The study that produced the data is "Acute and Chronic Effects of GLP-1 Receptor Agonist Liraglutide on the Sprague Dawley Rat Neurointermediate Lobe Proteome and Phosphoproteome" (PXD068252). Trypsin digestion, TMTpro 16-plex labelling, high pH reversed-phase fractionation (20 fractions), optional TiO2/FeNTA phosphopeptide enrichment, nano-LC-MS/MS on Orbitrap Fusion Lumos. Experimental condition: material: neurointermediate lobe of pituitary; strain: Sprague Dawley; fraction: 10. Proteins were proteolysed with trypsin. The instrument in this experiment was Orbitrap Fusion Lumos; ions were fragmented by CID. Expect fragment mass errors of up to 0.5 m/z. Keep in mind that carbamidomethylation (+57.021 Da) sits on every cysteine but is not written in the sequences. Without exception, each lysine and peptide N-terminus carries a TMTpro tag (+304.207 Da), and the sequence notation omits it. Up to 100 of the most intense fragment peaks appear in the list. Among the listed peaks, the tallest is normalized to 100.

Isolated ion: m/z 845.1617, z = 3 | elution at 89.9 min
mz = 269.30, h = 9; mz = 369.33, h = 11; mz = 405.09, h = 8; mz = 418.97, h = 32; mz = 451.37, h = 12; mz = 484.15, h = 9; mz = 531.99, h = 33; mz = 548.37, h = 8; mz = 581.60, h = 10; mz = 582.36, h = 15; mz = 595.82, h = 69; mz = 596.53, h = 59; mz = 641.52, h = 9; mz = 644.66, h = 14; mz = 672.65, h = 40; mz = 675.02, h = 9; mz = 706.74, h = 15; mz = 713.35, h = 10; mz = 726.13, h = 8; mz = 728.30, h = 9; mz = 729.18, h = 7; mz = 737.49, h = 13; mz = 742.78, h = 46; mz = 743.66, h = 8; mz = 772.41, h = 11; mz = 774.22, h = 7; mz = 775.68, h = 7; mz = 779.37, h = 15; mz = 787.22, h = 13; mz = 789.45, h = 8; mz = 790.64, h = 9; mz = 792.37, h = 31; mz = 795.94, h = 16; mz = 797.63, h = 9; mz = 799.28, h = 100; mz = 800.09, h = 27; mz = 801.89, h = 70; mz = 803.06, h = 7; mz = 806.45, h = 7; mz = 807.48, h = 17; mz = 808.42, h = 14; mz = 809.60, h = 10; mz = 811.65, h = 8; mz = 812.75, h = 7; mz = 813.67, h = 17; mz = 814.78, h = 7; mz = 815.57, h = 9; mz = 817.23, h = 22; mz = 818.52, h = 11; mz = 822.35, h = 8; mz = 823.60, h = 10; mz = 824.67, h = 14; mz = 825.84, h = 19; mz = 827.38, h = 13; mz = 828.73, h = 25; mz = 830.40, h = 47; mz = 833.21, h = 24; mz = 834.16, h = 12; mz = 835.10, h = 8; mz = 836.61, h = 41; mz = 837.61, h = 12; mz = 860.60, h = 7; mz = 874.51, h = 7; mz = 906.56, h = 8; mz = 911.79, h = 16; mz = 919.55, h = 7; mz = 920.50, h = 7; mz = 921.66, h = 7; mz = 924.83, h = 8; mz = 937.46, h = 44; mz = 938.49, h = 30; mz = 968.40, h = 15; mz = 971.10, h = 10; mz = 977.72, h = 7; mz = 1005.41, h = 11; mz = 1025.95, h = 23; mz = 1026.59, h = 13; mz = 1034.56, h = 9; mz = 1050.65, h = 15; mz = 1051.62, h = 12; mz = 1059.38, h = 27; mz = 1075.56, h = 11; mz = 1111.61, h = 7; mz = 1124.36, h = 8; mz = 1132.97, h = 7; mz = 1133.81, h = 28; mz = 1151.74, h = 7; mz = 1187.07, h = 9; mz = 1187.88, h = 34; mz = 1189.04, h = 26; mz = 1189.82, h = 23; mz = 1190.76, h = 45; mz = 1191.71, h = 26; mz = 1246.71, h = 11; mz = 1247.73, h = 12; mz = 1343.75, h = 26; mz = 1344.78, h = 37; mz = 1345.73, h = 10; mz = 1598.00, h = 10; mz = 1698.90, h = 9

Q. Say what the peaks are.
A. 269.30 = y2 | 369.33 = b1^2 | 418.97 = b2^2 | 484.15 = y4 | 531.99 = b4^2 | 582.36 = y5-NH3 | 595.82 = b5^2 | 644.66 = b6^2 | 672.65 = y12^2 | 737.49 = b1 | 742.78 = b8^2 | 799.28 = b9^2 | 801.89 = b16^3 | 818.52 = b2-H2O | 822.35 = y7-H2O | 836.61 = b2 | 837.61 = b2 M+1 | 911.79 = b11^2 | 919.55 = y8-H2O | 920.50 = y8-NH3 | 937.46 = y8 | 938.49 = y8 M+1 | 968.40 = b12^2 | 1025.95 = b13^2 | 1050.65 = y9 | 1051.62 = y9 M+1 | 1124.36 = b15-H2O^2 | 1190.76 = b5 | 1191.71 = b5 M+1 | 1246.71 = y11 | 1343.75 = y12

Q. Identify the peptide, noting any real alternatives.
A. KVPEQPPVLPQLDSQHL (confidence 99%)

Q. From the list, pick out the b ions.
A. b1, b2, b4, b5, b6, b8, b9, b11, b12, b13 and b16.

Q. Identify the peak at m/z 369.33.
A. You are looking at b1^2 at m/z 369.33, which corresponds to the first residue (K), charge 2+.